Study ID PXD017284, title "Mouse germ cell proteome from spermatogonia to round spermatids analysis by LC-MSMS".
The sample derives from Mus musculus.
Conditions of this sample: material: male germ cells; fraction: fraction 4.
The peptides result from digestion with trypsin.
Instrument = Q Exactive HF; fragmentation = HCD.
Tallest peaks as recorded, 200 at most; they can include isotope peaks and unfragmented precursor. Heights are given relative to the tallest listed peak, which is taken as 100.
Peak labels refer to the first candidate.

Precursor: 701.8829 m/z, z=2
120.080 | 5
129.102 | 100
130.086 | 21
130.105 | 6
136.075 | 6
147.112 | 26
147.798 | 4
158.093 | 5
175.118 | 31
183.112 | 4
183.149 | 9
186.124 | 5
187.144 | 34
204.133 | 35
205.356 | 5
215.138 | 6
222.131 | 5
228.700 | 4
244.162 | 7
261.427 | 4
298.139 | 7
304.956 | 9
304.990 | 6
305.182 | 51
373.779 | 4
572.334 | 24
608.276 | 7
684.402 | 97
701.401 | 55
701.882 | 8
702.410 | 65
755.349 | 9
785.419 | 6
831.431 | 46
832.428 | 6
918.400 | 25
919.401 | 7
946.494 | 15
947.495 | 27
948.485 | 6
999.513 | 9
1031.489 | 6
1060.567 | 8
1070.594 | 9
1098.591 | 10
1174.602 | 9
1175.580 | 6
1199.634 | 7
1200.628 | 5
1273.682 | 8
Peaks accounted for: 120.080 [imm. F], 129.102 [y1-H2O], 130.086 [y1-NH3], 130.105 [y1-H2O 13C], 147.112 [y1], 186.124 [y2-H2O], 187.144 [a2], 204.133 [y2], 215.138 [b2], 305.182 [y3], 572.334 [y6], 701.882 [parent++], 831.431 [b7], 832.428 [b7 13C], 999.513 [b9], 1070.594 [a10], 1098.591 [b10], 1199.634 [b11], 1200.628 [b11 13C]
Proposed peptide: TITFRPDPAVTGK
ID confidence: almost certain, 99%
PTMs: none | Theoretical neutral mass: 1401.7616 Da | Share of listed intensity explained: 47% | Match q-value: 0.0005 | Observed mass: 1401.751 Da | Order not shown by the fragments: T1-I2, T3-D7, P8-A9